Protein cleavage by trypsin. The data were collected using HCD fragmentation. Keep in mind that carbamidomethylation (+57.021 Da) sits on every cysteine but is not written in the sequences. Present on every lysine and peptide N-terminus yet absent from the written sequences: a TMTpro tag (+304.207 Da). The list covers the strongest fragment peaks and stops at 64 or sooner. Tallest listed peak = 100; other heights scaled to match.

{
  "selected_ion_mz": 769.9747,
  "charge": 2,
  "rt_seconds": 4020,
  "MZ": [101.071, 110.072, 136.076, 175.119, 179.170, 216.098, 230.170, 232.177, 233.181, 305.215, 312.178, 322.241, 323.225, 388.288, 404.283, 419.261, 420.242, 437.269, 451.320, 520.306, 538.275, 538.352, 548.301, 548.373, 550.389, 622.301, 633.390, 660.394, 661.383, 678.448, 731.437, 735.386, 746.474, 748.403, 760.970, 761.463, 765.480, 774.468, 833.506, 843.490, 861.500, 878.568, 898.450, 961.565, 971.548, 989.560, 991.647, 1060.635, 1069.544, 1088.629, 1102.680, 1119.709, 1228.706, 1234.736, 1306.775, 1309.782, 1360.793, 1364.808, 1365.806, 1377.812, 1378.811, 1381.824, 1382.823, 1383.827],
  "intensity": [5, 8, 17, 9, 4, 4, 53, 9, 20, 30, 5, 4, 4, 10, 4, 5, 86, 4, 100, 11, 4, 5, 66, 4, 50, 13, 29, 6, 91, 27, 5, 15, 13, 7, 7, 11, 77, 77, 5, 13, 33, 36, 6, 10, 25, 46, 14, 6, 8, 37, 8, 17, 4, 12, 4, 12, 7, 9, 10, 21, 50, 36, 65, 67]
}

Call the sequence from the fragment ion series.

For the precursor at m/z 769.9747 in charge state 2+, the neutral mass is 1537.935 Da.

y series read C-terminus first; origin at water plus a proton (19.018):
y1 451.320: +432.302 = K(+304.21)
y2 550.389: +99.069 = V
y3 678.448: +128.059 = Q
y4 765.480: +87.032 = S
y5 878.568: +113.088 = L/I
y6 991.647: +113.079 = L/I
y7 1119.709: +128.062 = Q
From the final y ion to the whole peptide (MH+): 419.23 = D with the terminal +304.21

Take a proton (1.007) as the start and read the b series from the N-terminus:
b1 420.242: +419.235 = D with the terminal +304.21
b2 548.301: +128.059 = Q
b3 661.383: +113.082 = L/I
b4 774.468: +113.085 = L/I
b5 861.500: +87.032 = S
b6 989.560: +128.060 = Q
b7 1088.629: +99.069 = V
Final b -> MH+ less water: 432.30 = K(+304.21)

DQLLSQVK, calculated mass 1537.932 Da, is the peptide that was matched. Note that the steps do not separate L from I.

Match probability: 0.99
What each peak is: 451.320 [y1+]; 550.389 [y2+]; 678.448 [y3+]; 765.480 [y4+]; 878.568 [y5+]; 991.647 [y6+]; 1119.709 [y7+]; 420.242 [b1+]; 548.301 [b2+]; 661.383 [b3+]; 774.468 [b4+]; 861.500 [b5+]; 989.560 [b6+]; 1088.629 [b7+]; 1102.680 [y7-NH3+]; 843.490 [b5-H2O+]; 971.548 [b6-H2O+]; 520.306 [a2+]; 633.390 [a3+]; 746.474 [a4+]; 833.506 [a5+]; 961.565 [a6+]; 1060.635 [a7+]; 760.970 [precursor-H2O++]; 761.463 [precursor-NH3++]; 216.098 [internal SQ]; 101.071 [Imm-Q]; 305.215 [cleaved tag]